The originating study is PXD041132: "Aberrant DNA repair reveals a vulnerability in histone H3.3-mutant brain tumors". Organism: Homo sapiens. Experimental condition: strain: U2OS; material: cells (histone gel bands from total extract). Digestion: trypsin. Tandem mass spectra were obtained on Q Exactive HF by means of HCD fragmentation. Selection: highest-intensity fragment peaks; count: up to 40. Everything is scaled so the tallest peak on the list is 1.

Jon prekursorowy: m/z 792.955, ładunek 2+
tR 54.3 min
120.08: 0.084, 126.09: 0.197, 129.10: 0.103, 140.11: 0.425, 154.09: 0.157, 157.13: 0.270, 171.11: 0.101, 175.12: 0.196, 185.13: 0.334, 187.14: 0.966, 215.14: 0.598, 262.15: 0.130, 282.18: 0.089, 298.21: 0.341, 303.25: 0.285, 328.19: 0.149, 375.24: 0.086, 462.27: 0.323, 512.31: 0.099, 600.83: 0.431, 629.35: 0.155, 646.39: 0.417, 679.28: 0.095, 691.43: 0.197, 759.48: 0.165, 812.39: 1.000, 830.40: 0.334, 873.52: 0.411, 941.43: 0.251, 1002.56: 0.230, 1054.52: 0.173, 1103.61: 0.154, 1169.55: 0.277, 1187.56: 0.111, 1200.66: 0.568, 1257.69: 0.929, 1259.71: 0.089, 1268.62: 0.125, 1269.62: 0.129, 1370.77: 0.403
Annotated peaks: 175.12 -> y1, 262.15 -> y2, 375.24 -> y3, 462.27 -> y4, 646.39 -> y5, 759.48 -> y6, 873.52 -> y7, 1002.56 -> y8, 1103.61 -> y9, 1200.66 -> y10, 600.83 -> y10^2+, 1257.69 -> y11, 629.35 -> y11^2+, 1370.77 -> y12, 215.14 -> b2, 187.14 -> a2, 171.11 -> internal-LG, 298.21 -> internal-IK[+56.0262]
Likeliest peptide: TILGPTENIK[+56.0262]SISR
Probability: 90%
Modified residues: propionylation on K10
Elemental formula: C69H121N19O23
Theoretical neutral mass: 1583.8883 Da
Bond coverage: 12 of 13
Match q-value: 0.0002
From protein: Mitochondrial-processing peptidase subunit beta (PMPCB, O75439)
Position in protein: 210-223
Organism: Homo sapiens
Order taken from the database: T1-I2